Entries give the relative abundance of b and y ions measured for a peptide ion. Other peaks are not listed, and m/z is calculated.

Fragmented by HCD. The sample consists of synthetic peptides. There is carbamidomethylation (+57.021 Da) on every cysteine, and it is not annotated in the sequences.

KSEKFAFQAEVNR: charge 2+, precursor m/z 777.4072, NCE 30
{1081.542, 100.0} <y9>,
{934.474, 93.8} <y8>,
{863.437, 56.2} <y7>,
{473.272, 37.5} <b4>,
{713.360, 37.5} <y12++>,
{716.369, 31.2} <y6>,
{345.177, 25.0} <b3>,
{1209.637, 25.0} <y10>,
{388.230, 18.8} <y3>,
{588.310, 18.8} <y5>,
{605.322, 18.8} <y10++>,
{620.340, 18.8} <b5>,
{175.119, 12.5} <y1>,
{517.273, 12.5} <y4>,
{669.844, 12.5} <y11++>,
{691.377, 12.5} <b6>,
{838.446, 12.5} <b7>,
{1338.680, 12.5} <y11>,
{1425.712, 12.5} <y12>,
{289.162, 6.2} <y2>

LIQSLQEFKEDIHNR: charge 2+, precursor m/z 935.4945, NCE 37
{539.305, 100.0} <y4>,
{1058.538, 58.0} <y8>,
{1187.580, 50.0} <y9>,
{783.374, 45.0} <y6>,
{1315.639, 42.0} <y10>,
{654.332, 39.0} <y5>,
{1515.755, 37.0} <y12>,
{911.469, 36.0} <y7>,
{227.175, 32.0} <b2>,
{426.221, 32.0} <y3>,
{175.119, 24.0} <y1>,
{289.162, 22.0} <y2>,
{355.234, 22.0} <b3>,
{442.266, 19.0} <b4>,
{1428.723, 19.0} <y11>,
{758.381, 10.0} <y12++>,
{822.410, 9.0} <y13++>,
{1643.814, 9.0} <y13>,
{529.773, 6.0} <y8++>,
{658.323, 6.0} <y10++>

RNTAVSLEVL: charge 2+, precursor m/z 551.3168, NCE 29
{871.463, 100.0} <b8>,
{742.421, 28.0} <b7>,
{231.170, 16.0} <y2>,
{542.305, 16.0} <b5>,
{629.337, 15.0} <b6>,
{132.102, 12.0} <y1>,
{970.532, 12.0} <b9>,
{436.235, 7.0} <b8++>,
{315.172, 3.0} <b6++>,
{371.714, 3.0} <b7++>,
{443.236, 2.0} <b4>,
{485.769, 2.0} <b9++>